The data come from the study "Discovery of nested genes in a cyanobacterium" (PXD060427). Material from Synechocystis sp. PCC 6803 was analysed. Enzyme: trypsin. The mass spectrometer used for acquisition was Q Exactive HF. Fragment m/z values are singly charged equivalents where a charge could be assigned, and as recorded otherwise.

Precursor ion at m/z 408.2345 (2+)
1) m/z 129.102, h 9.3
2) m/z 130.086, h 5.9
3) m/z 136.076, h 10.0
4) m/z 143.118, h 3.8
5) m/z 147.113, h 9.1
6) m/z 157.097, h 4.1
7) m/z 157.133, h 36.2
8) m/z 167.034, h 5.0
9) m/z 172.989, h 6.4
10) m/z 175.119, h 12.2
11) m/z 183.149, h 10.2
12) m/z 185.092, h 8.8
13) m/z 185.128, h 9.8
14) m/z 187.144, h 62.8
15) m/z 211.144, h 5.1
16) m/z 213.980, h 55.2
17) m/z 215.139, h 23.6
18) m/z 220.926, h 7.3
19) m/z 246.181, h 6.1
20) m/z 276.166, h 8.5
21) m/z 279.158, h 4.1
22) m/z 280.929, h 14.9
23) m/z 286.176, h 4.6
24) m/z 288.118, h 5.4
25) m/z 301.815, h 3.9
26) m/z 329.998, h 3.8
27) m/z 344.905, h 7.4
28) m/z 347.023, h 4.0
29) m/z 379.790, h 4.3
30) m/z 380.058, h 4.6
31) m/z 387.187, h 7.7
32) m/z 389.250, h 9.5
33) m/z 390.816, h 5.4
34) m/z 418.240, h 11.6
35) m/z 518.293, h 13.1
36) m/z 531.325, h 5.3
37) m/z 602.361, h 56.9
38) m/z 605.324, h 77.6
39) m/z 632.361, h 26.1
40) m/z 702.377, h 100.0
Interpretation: LPSELTR
Confidence in the match: 99%
Competing matches: none in contention
PTMs: none
Formula: C35H62N10O12
Theoretical neutral mass: 814.4549 Da
Matched intensity: 35%
Bonds covered: 6 of 6
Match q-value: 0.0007
Protein: Slr0038 protein (slr0038, Q55457)
Organism: Synechocystis sp.
Neutral mass: 814.454 Da
Stretches of unproven order: none
Fragment annotation:
1) m/z 129.102, h 9.3, annotation none
2) m/z 130.086, h 5.9, annotation none
3) m/z 136.076, h 10.0, annotation none
4) m/z 143.118, h 3.8, annotation none
5) m/z 147.113, h 9.1, annotation none
6) m/z 157.097, h 4.1, annotation none
7) m/z 157.133, h 36.2, annotation none
8) m/z 167.034, h 5.0, annotation none
9) m/z 172.989, h 6.4, annotation none
10) m/z 175.119, h 12.2, annotation y1
11) m/z 183.149, h 10.2, annotation a2
12) m/z 185.092, h 8.8, annotation none
13) m/z 185.128, h 9.8, annotation none
14) m/z 187.144, h 62.8, annotation none
15) m/z 211.144, h 5.1, annotation b2
16) m/z 213.980, h 55.2, annotation none
17) m/z 215.139, h 23.6, annotation none
18) m/z 220.926, h 7.3, annotation none
19) m/z 246.181, h 6.1, annotation none
20) m/z 276.166, h 8.5, annotation y2
21) m/z 279.158, h 4.1, annotation none
22) m/z 280.929, h 14.9, annotation none
23) m/z 286.176, h 4.6, annotation none
24) m/z 288.118, h 5.4, annotation none
25) m/z 301.815, h 3.9, annotation none
26) m/z 329.998, h 3.8, annotation none
27) m/z 344.905, h 7.4, annotation none
28) m/z 347.023, h 4.0, annotation none
29) m/z 379.790, h 4.3, annotation none
30) m/z 380.058, h 4.6, annotation none
31) m/z 387.187, h 7.7, annotation none
32) m/z 389.250, h 9.5, annotation y3
33) m/z 390.816, h 5.4, annotation none
34) m/z 418.240, h 11.6, annotation none
35) m/z 518.293, h 13.1, annotation y4
36) m/z 531.325, h 5.3, annotation none
37) m/z 602.361, h 56.9, annotation none
38) m/z 605.324, h 77.6, annotation y5
39) m/z 632.361, h 26.1, annotation none
40) m/z 702.377, h 100.0, annotation y6